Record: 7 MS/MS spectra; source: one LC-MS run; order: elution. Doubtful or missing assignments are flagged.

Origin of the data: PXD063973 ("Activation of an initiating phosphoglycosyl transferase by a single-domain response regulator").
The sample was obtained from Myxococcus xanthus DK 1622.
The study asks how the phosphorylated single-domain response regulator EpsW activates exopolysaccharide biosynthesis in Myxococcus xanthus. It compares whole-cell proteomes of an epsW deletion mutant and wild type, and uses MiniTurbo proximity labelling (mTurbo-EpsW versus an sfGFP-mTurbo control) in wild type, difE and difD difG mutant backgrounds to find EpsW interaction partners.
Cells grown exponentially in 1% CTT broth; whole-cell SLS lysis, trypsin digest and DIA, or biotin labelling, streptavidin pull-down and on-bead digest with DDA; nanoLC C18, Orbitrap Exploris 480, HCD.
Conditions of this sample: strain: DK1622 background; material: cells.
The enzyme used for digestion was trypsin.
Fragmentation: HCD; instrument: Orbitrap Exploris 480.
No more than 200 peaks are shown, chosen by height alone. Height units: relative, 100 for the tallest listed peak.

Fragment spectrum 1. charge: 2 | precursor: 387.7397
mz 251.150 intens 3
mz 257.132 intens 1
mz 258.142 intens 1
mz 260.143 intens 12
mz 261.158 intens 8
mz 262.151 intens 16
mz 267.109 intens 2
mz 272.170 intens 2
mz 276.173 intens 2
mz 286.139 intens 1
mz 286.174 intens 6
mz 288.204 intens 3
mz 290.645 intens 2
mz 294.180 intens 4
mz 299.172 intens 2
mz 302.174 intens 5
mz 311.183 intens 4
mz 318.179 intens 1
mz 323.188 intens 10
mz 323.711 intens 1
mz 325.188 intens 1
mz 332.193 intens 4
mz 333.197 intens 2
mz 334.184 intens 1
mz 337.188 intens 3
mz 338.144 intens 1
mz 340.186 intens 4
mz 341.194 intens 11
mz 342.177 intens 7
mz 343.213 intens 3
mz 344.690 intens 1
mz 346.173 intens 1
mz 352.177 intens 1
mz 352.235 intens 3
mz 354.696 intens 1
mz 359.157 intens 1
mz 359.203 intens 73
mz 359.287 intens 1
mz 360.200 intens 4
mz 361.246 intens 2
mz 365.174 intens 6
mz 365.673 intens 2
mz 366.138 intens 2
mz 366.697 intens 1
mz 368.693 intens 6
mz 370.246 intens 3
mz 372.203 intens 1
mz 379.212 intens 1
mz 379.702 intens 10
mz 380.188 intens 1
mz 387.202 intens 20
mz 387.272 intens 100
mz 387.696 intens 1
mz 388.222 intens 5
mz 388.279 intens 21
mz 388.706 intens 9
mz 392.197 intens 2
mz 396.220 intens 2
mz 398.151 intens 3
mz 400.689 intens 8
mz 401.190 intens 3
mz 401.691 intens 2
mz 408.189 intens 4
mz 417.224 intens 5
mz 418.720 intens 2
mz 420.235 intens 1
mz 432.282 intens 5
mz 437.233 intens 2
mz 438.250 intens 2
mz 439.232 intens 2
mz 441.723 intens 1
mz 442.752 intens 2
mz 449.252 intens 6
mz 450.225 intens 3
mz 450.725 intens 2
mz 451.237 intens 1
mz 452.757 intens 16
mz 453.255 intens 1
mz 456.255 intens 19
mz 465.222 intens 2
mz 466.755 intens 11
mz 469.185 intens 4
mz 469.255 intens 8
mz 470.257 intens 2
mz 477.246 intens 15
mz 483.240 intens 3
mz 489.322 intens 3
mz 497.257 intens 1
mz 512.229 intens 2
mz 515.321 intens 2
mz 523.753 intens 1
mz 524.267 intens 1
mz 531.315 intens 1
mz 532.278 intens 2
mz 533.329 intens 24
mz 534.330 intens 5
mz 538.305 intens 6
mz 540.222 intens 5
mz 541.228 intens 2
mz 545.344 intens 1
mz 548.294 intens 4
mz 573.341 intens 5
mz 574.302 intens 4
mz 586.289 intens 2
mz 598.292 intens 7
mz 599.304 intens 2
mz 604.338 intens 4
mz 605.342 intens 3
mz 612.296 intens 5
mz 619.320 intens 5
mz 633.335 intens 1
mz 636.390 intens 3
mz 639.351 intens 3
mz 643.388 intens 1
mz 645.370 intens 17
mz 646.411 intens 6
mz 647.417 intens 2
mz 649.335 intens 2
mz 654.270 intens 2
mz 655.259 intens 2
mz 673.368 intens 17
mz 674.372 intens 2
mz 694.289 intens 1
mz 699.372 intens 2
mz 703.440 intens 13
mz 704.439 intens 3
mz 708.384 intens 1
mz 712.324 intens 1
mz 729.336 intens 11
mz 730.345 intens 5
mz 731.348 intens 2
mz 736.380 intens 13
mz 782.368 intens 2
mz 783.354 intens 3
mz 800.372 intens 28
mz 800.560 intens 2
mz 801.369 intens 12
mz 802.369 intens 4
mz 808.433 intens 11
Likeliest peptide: AGITALTK
Match confidence: 90%
Could also be: none in contention
Annotated peaks: y3 361.246, y4 432.282, y5 533.329, y6 646.411, y6 2+ 323.711, y7 703.440, y5-H2O 515.321, y7-H2O 2+ 343.213, b4-H2O 325.188, b5-H2O 396.220, y5 M+1 534.330, y6 M+1 647.417, y7 M+1 704.439
Likely also present: IFVAMEHANK, 3+, precursor 387.20. Ions: b2 261.158, y3 332.193, y4 469.255, y5 598.292, y6 729.336, y7 800.372

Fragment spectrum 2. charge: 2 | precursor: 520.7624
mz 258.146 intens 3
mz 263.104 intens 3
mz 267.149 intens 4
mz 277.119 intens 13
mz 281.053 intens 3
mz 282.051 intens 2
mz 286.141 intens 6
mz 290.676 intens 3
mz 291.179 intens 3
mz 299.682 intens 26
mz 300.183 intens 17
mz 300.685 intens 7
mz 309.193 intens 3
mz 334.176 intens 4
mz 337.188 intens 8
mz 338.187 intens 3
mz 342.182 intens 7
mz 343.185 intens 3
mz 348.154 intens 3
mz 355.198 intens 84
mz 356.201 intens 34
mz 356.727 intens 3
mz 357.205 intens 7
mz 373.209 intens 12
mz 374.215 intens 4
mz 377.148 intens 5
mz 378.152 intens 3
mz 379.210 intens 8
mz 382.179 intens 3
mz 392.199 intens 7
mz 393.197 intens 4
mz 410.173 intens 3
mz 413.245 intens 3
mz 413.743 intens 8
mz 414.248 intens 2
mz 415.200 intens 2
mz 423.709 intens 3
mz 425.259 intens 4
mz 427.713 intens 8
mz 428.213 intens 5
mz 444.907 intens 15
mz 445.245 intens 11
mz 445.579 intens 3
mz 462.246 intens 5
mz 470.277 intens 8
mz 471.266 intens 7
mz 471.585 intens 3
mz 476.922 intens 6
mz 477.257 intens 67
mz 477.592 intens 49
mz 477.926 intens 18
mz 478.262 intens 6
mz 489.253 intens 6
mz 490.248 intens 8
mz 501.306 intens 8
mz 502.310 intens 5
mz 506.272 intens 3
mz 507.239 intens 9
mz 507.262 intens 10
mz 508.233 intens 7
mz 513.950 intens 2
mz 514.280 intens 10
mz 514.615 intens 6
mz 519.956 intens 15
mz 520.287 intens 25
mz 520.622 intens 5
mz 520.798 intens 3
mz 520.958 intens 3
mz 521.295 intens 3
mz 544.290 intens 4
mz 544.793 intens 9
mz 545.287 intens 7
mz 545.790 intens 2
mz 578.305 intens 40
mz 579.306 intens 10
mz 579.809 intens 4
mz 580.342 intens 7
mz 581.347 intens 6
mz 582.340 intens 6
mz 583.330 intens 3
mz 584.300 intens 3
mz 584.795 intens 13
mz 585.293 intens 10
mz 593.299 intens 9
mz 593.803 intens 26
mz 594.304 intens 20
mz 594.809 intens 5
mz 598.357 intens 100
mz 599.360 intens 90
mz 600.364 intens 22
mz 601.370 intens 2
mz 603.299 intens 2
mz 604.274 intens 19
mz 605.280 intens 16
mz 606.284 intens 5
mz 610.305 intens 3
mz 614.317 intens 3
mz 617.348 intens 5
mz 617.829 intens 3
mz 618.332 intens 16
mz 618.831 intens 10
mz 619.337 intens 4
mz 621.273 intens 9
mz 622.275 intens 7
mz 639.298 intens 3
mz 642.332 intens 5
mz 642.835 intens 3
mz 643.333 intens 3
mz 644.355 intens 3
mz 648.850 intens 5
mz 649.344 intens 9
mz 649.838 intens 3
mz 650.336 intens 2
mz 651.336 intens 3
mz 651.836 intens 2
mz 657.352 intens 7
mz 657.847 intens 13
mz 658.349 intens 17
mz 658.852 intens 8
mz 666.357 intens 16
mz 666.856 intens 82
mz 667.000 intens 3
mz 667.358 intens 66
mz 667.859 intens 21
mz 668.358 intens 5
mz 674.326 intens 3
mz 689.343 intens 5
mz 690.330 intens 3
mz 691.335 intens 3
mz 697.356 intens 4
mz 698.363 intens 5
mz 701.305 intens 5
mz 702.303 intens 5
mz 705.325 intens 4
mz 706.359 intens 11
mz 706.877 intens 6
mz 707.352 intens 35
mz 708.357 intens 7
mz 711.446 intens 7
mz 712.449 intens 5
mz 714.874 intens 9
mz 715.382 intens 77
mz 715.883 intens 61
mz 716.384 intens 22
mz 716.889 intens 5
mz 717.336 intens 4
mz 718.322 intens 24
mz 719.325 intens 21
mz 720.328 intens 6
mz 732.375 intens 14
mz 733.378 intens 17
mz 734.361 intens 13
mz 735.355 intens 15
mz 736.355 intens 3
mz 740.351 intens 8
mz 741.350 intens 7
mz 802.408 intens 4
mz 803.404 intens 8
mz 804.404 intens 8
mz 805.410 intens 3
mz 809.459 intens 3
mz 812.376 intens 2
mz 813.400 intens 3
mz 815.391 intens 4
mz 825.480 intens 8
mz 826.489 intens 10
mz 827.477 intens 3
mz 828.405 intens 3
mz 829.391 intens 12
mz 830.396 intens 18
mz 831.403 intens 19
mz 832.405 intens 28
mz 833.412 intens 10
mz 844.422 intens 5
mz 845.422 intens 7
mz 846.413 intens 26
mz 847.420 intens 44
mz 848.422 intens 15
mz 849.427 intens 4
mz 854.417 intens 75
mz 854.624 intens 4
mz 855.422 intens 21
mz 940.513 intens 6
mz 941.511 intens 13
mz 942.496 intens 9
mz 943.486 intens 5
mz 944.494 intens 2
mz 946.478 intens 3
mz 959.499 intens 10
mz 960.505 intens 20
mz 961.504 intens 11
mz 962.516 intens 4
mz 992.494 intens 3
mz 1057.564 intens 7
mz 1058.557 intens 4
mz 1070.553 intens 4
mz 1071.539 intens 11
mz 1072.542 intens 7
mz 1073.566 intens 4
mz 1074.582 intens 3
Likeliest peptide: SVFEAQGFR
Match confidence: 90%
Could also be: none in contention
Annotated peaks: y3 379.210, y4 507.262, y5 578.305, y6 707.352, y7 854.417, y7 2+ 427.713, b3 334.176, y4-NH3 490.248, y6-H2O 689.343, y6-NH3 690.330, y7 2+ M+1 428.213, y5 M+1 579.306, y6-NH3 M+1 691.335, y6 M+1 708.357, y7 M+1 855.422
Likely also present: KPPFFDNLPKEPK, 3+, precursor 519.62. Ions: y3 373.209, b4 470.277, y4 501.306, y5 598.357, b5 617.348, y6 711.446, b6 732.375, y7 825.480, b7 846.413, y8 940.513, b8 959.499

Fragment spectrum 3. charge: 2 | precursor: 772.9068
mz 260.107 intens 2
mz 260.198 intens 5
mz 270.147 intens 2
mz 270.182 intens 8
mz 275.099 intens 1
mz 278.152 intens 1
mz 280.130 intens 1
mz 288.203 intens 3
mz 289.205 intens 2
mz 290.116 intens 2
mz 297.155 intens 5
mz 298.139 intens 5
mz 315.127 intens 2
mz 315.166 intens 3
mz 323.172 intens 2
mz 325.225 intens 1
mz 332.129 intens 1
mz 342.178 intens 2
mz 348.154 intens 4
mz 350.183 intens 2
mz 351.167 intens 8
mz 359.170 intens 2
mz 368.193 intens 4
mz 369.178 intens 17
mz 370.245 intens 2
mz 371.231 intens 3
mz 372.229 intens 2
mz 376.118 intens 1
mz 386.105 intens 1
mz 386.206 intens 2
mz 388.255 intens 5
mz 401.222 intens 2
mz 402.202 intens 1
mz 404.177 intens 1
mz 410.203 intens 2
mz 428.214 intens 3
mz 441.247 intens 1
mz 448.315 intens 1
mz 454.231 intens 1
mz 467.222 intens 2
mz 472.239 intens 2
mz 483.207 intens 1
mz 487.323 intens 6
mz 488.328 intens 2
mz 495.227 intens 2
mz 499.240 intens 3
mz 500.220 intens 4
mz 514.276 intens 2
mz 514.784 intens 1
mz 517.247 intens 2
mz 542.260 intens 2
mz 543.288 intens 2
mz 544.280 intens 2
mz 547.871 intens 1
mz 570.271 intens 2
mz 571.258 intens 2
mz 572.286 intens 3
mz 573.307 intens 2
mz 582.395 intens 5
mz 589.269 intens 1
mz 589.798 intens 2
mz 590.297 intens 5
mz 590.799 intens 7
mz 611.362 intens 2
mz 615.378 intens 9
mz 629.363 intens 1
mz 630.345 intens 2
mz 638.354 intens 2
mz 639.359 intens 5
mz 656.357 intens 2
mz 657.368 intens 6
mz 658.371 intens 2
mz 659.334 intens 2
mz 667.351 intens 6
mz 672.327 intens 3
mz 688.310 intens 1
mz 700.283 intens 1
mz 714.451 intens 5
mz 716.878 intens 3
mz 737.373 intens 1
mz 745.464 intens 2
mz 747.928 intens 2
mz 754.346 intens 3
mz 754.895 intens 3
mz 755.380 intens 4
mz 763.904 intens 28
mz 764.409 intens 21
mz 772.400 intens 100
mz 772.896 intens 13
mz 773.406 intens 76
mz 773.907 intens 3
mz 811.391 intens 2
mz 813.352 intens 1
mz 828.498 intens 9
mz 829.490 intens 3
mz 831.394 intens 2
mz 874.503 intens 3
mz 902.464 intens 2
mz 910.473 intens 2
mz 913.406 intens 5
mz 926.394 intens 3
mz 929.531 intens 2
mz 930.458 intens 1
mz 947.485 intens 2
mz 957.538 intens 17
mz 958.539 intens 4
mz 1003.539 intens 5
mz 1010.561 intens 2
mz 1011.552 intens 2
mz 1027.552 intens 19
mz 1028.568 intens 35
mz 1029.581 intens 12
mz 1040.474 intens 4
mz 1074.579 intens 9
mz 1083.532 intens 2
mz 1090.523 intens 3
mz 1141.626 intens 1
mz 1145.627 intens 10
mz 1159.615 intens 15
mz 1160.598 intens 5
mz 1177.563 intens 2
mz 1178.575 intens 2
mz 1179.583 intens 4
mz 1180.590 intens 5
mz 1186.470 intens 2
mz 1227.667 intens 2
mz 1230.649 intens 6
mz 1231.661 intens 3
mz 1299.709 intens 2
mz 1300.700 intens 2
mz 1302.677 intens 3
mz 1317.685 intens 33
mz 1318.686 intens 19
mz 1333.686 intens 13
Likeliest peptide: QVSAMAENVQVQLK
Match confidence: 99%
Could also be: none in contention
Annotated peaks: y2 260.198, y3 388.255, y4 487.323, y5 615.378, y6 714.451, y7 828.498, y8 957.538, y9 1028.568, y10 1159.615, y11 1230.649, y12 1317.685, y12 2+ 659.334, b3 315.166, b4 386.206, b5 517.247, y3-H2O 370.245, y3-NH3 371.231, y9-H2O 1010.561, y9-NH3 1011.552, b3-H2O 297.155, b3-NH3 298.139, b4-H2O 368.193, b4-NH3 369.178, b5-H2O 499.240, b5-NH3 500.220, b6-H2O 570.271, b6-NH3 571.258, b8-H2O 813.352, b9-NH3 913.406, b10-H2O 1040.474, precursor-H2O 2+ 763.904, internal SAM 290.116, internal AEN 315.127, internal MAE 332.129, internal NVQ 342.178, internal NVQV 441.247, y4 M+1 488.328, precursor-H2O 2+ M+1 764.409, y8 M+1 958.539, y9 M+1 1029.581, y11 M+1 1231.661, y12 M+1 1318.686

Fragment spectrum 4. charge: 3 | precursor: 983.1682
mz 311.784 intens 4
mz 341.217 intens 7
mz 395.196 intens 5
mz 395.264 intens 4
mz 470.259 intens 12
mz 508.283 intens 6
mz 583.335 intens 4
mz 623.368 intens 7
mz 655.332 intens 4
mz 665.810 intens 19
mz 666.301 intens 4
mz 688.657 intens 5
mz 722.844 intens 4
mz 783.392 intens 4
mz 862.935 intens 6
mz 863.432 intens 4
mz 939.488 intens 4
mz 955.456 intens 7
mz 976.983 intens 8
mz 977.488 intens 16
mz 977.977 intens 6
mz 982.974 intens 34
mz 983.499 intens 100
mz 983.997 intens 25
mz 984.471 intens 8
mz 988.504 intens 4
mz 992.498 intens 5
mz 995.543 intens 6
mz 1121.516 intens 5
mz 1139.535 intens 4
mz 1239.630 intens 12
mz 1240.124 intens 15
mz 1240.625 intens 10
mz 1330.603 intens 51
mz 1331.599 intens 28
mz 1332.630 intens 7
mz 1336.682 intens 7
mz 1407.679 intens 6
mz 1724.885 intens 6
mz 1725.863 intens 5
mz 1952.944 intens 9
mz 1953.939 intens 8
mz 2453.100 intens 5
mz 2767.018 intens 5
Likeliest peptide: VQIEPDVTLPMPALIPDDYVSDVHQR
Match confidence: 60%
Could also be: other - 40%
Annotated peaks: y11 1330.603, y11 2+ 665.810, y15 1724.885, y15 2+ 862.935, y17 1952.944, y17 2+ 976.983, y22 2+ 1239.630, b3 341.217, b4 470.259, b9 995.543, precursor-NH3 3+ 977.488, internal PALI 395.264, y15 2+ M+1 863.432, y22 2+ M+1 1240.124, y22 2+ M+2 1240.625, y11 M+1 1331.599, y17 M+1 1953.939

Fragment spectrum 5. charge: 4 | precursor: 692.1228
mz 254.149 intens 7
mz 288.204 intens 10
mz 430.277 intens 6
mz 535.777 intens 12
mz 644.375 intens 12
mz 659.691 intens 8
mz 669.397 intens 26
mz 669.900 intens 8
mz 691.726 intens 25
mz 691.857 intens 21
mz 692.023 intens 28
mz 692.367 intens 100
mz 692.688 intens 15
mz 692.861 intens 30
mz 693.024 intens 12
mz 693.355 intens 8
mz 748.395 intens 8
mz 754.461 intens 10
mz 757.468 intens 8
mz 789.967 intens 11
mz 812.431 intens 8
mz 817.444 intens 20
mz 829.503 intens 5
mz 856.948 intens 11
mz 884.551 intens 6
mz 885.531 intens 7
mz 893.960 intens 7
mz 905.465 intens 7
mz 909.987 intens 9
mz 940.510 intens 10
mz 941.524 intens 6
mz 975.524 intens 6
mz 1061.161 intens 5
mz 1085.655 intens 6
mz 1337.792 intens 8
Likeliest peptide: LITDLQAQGIPAEGSTDVQALVDLAAR
Match confidence: 60%
Could also be: other - 40%
Annotated peaks: y4 430.277, y6 644.375, y7 757.468, y17 2+ 856.948, b9 940.510

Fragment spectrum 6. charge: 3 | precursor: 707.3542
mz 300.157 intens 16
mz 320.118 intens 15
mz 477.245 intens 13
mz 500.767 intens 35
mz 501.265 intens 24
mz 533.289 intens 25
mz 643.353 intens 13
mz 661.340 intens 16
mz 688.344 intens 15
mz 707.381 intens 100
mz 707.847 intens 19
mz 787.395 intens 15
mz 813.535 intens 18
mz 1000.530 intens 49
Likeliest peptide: ADLVTGMVGEFPELQGIMGR
Match confidence: 90%
Could also be: none in contention
Annotated peaks: y5 533.289, y6 661.340, y9 1000.530, y9 2+ 500.767, b3 300.157, b7 688.344, b8 787.395, y9 2+ M+1 501.265

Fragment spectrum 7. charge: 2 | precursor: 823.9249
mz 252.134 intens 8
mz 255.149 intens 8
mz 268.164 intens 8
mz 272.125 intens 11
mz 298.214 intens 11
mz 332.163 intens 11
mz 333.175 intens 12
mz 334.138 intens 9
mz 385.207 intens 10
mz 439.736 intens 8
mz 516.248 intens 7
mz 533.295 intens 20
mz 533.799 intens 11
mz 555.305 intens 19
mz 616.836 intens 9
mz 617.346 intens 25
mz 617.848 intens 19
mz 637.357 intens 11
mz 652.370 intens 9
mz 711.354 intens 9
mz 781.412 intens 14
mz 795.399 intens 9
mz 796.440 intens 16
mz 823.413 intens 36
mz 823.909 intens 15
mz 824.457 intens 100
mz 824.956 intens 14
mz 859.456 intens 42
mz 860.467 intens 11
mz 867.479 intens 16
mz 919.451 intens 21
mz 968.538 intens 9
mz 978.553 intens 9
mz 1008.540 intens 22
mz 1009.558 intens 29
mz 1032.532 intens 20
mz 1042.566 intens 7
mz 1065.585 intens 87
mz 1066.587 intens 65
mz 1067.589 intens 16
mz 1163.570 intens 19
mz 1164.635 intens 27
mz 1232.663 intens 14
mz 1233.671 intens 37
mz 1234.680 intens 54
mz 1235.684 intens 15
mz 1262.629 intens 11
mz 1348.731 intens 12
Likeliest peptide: EAALVMIADAVEASTR
Match confidence: 90%
Could also be: none in contention
Annotated peaks: y9 919.451, y10 1032.532, y11 1163.570, y12 1262.629, b3 272.125, b4 385.207, b8-H2O 781.412
Likely also present: LNPDIVLDGAPVVVPTALQPWPR, 3+, precursor 823.13. Ions: y4 555.305, b6 652.370, y6 796.440, y7 867.479, b10 1008.540, y9 1065.585